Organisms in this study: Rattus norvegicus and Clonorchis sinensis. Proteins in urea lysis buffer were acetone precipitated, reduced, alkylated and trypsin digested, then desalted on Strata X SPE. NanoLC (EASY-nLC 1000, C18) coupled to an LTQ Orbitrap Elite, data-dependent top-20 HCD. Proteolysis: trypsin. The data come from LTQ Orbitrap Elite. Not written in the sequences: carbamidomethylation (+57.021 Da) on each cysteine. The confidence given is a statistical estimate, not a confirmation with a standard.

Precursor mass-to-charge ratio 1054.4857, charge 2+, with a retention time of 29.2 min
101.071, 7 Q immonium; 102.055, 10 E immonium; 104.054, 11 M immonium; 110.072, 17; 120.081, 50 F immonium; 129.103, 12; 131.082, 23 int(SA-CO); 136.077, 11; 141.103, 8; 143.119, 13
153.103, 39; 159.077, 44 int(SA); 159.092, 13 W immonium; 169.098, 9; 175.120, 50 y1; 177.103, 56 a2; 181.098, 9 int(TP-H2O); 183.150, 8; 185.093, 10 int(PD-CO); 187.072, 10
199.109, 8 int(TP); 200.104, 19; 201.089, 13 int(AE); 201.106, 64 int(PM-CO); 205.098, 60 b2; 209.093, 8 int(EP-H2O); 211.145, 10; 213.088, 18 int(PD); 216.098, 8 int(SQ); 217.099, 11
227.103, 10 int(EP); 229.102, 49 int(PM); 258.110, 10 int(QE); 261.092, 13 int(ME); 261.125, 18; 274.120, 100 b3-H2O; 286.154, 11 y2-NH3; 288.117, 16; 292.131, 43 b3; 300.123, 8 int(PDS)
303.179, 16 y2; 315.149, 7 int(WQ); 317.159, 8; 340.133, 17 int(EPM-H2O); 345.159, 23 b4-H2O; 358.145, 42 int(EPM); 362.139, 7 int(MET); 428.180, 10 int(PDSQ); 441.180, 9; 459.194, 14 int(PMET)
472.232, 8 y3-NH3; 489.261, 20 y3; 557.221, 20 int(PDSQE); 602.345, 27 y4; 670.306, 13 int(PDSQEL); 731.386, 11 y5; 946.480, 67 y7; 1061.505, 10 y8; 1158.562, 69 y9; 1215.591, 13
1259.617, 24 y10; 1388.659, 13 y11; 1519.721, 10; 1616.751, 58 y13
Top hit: GFSAEPMETPDSQELWQR - 99%
Modified residues: none; Formula: C91H134N24O32S; Matched intensity: 83%; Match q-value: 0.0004; Neutral mass: 2106.957 Da; Order not fixed by the main ion series: G1-F2, A4-E5, P6-M7, S12-Q13